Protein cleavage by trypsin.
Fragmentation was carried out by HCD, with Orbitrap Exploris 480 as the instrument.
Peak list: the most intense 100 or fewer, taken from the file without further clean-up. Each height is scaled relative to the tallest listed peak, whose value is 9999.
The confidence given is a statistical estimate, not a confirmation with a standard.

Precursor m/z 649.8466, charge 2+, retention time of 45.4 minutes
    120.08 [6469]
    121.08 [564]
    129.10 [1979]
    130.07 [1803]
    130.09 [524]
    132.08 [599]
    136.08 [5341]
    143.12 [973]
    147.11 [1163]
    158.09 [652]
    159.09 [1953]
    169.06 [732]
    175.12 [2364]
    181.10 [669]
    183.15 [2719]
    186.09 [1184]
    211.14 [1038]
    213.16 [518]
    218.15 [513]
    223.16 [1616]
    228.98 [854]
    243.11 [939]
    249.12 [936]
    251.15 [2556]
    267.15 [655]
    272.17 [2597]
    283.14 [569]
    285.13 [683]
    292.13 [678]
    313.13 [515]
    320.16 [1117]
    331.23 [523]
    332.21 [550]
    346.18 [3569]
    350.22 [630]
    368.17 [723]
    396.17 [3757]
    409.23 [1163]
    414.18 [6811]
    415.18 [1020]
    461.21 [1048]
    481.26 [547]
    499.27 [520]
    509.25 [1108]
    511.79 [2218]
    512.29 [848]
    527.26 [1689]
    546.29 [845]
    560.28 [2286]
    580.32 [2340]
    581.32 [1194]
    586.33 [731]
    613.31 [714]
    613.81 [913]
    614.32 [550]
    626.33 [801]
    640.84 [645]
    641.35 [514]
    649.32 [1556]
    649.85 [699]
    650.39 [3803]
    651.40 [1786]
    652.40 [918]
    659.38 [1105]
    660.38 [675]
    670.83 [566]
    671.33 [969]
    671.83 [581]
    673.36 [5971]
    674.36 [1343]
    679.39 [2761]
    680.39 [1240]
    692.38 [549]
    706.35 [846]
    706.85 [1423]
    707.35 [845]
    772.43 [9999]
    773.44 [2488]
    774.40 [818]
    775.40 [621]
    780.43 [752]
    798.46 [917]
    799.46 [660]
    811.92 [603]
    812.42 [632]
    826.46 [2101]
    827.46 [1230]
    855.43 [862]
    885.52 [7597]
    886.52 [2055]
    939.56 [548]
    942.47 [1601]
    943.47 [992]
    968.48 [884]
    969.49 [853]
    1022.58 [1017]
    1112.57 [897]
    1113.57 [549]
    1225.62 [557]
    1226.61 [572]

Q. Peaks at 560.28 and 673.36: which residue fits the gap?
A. The step is 113.08; leucine or isoleucine (L/I) has residue mass 113.08 and matches it.

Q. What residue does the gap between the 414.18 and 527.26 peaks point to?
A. For a gap of 113.08, the match is leucine or isoleucine (L/I), with residue mass 113.08.

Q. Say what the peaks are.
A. F immonium at 120.08, F immonium M+1 at 121.08, y1-17 at 158.09, y1 at 175.12, internal LV at 213.16, internal HL-28 at 223.16, a2 at 249.12, internal HL at 251.15, internal FH at 285.13, y3 at 346.18, internal HLV at 350.22, b3-18 at 396.17, b3 at 414.18, b3 M+1 at 415.18, y4 at 461.21, a4 at 499.27, b4-18 at 509.25, y9^2 at 511.79, y9^2 M+1 at 512.29, b4 at 527.26, y5 at 560.28, b5 at 626.33, precursor-18^2 at 640.84, precursor-18^2 M+1 at 641.35, precursor^2 at 649.85, y6 at 673.36, y6 M+1 at 674.36, y7 at 772.43, y7 M+1 at 773.44, y8 at 885.52, y8 M+1 at 886.52, y9 at 1022.58

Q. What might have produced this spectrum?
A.
  EFHLVLVDNGR, probability 99%

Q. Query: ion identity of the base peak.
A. Peak m/z 772.43 -> y7: the last 7 residues (VLVDNGR), charge 1+.